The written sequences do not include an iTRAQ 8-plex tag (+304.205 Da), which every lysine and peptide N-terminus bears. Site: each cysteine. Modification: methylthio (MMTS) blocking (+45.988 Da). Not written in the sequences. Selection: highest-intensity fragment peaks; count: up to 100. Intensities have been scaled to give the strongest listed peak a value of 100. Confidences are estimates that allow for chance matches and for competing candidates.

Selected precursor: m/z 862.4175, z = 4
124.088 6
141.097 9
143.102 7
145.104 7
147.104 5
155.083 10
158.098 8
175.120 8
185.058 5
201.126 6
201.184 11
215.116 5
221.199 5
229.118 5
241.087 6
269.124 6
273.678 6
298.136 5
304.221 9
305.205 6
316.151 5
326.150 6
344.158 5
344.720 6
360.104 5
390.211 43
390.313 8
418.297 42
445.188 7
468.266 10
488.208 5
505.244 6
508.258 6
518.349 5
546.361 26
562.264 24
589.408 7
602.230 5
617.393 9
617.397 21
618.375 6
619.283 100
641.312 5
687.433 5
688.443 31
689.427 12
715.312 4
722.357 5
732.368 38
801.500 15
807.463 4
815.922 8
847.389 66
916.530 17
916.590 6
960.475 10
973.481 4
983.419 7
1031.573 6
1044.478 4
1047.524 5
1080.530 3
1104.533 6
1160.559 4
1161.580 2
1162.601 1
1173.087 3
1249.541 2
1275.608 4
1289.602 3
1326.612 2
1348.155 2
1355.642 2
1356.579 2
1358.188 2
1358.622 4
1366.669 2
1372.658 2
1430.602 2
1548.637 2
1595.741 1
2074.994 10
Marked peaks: 175.120 y1 +R, 390.211 y4 +SAG, 505.244 y5 +D, 562.264 y6 +G, 619.283 y7 +G, 732.368 y8 +L, 847.389 y9 +D, 960.475 y10 +L, 1047.524 y11 +S, 1104.533 y12 +G, 1275.608 y14 +GN, 1372.658 y15 +P, 418.297 b1 +L, 546.361 b2 +Q, 617.393 b3 +A, 688.443 b4 +A, 801.500 b5 +L, 916.530 b6 +D, 1031.573 b7 +D, 815.922 b13^2, 973.481 b16^2 +PAM[+15.9949], 2074.994 b17 +E, 215.116 y2-17, 488.208 y5-17, 1355.642 y15-17, 589.408 a3, 155.083 internal-PG, 201.126 internal-SL, 229.118 internal-LD, 269.124 internal-PGN, 316.151 internal-SLD, 326.150 internal-PGNG, 360.104 internal-DDE
Likeliest peptide: LQAALDDEEAGGRPAM[+15.9949]EPGNGSLDLGGDSAGR
Confidence: 0.99
Intensity explained: 67%
Bond coverage: 21 of 31
Protein match: Heterogeneous nuclear ribonucleoprotein U (HNRNPU, Q00839)
Residues: 38-69
Species: Homo sapiens
Measured neutral mass: 3445.641 Da
Order not fixed by the main ion series: E8-R13, P14-M16, G19-N20, S29-G31

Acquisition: The sample originates from Homo sapiens. Sample details: strain: Calu-3; material: cells. Protease for the digest: trypsin. Measurements were performed with TripleTOF 5600 as the instrument.